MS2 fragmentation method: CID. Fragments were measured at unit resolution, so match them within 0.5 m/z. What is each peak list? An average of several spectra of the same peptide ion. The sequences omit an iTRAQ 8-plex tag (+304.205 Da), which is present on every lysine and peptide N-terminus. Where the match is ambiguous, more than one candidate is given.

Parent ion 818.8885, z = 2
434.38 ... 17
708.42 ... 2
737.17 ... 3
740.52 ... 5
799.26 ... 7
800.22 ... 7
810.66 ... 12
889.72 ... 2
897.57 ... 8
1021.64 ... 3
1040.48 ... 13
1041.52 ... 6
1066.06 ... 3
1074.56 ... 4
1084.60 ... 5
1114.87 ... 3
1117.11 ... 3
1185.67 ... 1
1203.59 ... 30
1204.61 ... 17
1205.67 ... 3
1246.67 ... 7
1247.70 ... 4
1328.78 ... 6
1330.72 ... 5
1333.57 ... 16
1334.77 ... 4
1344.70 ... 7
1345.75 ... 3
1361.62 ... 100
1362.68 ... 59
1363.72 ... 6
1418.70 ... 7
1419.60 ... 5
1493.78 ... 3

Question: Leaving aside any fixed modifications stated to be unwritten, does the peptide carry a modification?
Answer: The answer is no.

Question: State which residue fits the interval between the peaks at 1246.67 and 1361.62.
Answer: The two peaks differ by 114.95; this matches aspartate (D), residue mass 115.03.

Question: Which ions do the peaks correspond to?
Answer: [(740.52, "y5+"), (1040.48, "y7+ +WN"), (1203.59, "y8+ +Y"), (434.38, "b1+ +E"), (897.57, "b4+ +YWN"), (1246.67, "b6+ +WY"), (1361.62, "b7+ +D"), (1185.67, "y8-H2O+"), (1344.70, "b7-NH3+"), (1333.57, "a7+"), (1041.52, "y7+ isotope"), (1204.61, "y8+ isotope"), (1247.70, "b6+ isotope"), (1345.75, "b7-NH3+ isotope"), (1362.68, "b7+ isotope")]

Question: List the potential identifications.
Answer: EYWNWYDTR
Posterior probability: 0.99